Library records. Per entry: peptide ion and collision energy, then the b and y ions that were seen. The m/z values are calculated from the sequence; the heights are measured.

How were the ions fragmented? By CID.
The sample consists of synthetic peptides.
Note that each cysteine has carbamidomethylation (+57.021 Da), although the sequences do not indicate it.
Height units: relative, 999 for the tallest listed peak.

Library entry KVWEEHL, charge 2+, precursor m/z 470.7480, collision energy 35
228.171	80	b(2)
269.161	120	y(2)
336.671	10	b(5)++
357.166	30	y(5)++
398.203	200	y(3)
405.201	699	b(6)++
406.701	30	y(6)++
414.250	679	b(3)
527.246	130	y(4)
543.293	120	b(4)
672.335	150	b(5)
713.325	999	y(5)
809.394	150	b(6)
812.394	659	y(6)

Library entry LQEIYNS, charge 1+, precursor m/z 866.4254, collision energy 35
371.193	189	b(3)
383.156	32	y(3)
484.277	358	b(4)
496.240	74	y(4)
625.283	105	y(5)
647.340	547	b(5)
753.341	42	y(6)
761.383	999	b(6)

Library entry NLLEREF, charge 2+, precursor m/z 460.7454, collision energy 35
166.086	40	y(1)
228.134	320	b(2)
341.218	270	b(3)
347.182	20	y(5)++
378.206	30	b(6)++
403.724	40	y(6)++
451.230	240	y(3)
470.261	30	b(4)
580.273	470	y(4)
626.362	20	b(5)
693.357	999	y(5)
755.405	80	b(6)

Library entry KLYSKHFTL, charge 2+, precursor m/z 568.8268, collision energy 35
233.150	120	y(2)
242.186	70	b(2)
246.644	70	b(4)++
310.692	10	b(5)++
366.706	20	y(6)++
379.221	20	b(6)++
380.218	50	y(3)
405.250	70	b(3)
448.237	40	y(7)++
452.756	300	b(7)++
492.282	50	b(4)
503.279	999	b(8)++
504.779	230	y(8)++
517.277	280	y(4)
620.377	360	b(5)
645.372	60	y(5)
732.404	200	y(6)
757.436	70	b(6)
895.467	549	y(7)
904.504	220	b(7)
1008.551	340	y(8)

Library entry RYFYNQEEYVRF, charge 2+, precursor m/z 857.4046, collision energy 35
467.240	42	b(3)
565.749	83	b(8)++
584.319	375	y(4)
630.303	83	b(4)
647.280	83	b(9)++
696.815	583	b(10)++
697.822	291	y(10)++
713.362	375	y(5)
744.346	125	b(5)
774.865	999	b(11)++
872.405	83	b(6)
1001.448	333	b(7)
1084.506	83	y(8)
1130.490	624	b(8)
1247.569	83	y(9)
1293.553	166	b(9)
1392.622	166	b(10)
1394.638	125	y(10)
1557.701	125	y(11)

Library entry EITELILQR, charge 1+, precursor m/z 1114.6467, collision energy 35
344.182	120	b(3)
416.262	60	y(3)
473.224	180	b(4)
529.346	60	y(4)
586.308	350	b(5)
642.430	999	y(5)
699.392	310	b(6)
771.472	90	y(6)
812.476	100	b(7)
872.520	90	y(7)
940.535	30	b(8)
985.604	579	y(8)

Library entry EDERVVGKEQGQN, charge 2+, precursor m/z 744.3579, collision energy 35
245.077	20	b(2)
261.119	20	y(2)
430.217	10	y(8)++
446.199	50	y(4)
457.241	10	b(8)++
521.762	30	b(9)++
530.221	100	b(4)
557.802	10	y(10)++
575.242	90	y(5)
585.791	10	b(10)++
614.302	50	b(11)++
622.323	999	y(11)++
678.331	60	b(12)++
679.837	190	y(12)++
728.357	549	b(6)
760.358	180	y(7)
785.379	60	b(7)
913.474	140	b(8)
958.495	20	y(9)
1042.516	90	b(9)
1170.575	40	b(10)
1227.596	20	b(11)

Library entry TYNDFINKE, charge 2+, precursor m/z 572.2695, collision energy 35
265.118	260	b(2)
276.155	120	y(2)
379.161	40	b(3)
390.198	310	y(3)
440.214	40	y(7)++
494.188	130	b(4)
498.743	210	b(8)++
503.282	180	y(4)
521.746	50	y(8)++
641.257	90	b(5)
650.351	130	y(5)
754.341	190	b(6)
765.378	190	y(6)
868.384	110	b(7)
879.421	999	y(7)
996.479	140	b(8)
1042.484	10	y(8)

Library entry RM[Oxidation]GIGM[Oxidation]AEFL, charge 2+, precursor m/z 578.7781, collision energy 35
279.170	240	y(2)
304.144	10	b(2)
375.175	10	b(7)++
408.213	40	y(3)
439.697	80	b(8)++
474.249	90	b(4)
479.250	30	y(4)
513.231	999	b(9)++
531.271	10	b(5)
678.306	70	b(6)
683.307	50	y(6)
749.343	60	b(7)
853.412	10	y(8)
878.386	430	b(8)
1025.454	40	b(9)

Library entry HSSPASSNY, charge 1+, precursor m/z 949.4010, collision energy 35
296.124	40	y(2)
312.130	10	b(3)
470.188	50	y(4)
480.220	50	b(5)
541.225	20	y(5)
567.252	30	b(6)
638.278	999	y(6)
654.284	50	b(7)
725.310	400	y(7)
768.327	190	b(8)
812.342	100	y(8)

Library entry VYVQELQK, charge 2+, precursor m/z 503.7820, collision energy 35
147.113	10	y(1)
263.139	450	b(2)
275.171	30	y(2)
362.207	100	b(3)
372.716	100	y(6)++
388.255	30	y(3)
454.248	90	y(7)++
490.266	40	b(4)
517.298	100	y(4)
619.309	20	b(5)
645.357	330	y(5)
732.393	40	b(6)
744.425	999	y(6)
860.451	100	b(7)
907.488	70	y(7)

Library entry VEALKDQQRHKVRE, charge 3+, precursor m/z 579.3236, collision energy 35
229.118	100	b(2)
300.155	110	b(3)
403.230	20	y(3)
413.239	50	b(4)
456.743	10	b(8)++
476.775	30	y(7)++
531.325	100	y(4)
540.805	569	y(8)++
541.334	230	b(5)
598.318	150	y(9)++
656.361	130	b(6)
662.366	390	y(10)++
667.370	70	b(11)++
668.384	20	y(5)
716.905	20	b(12)++
718.908	270	y(11)++
754.426	999	y(12)++
818.948	140	y(13)++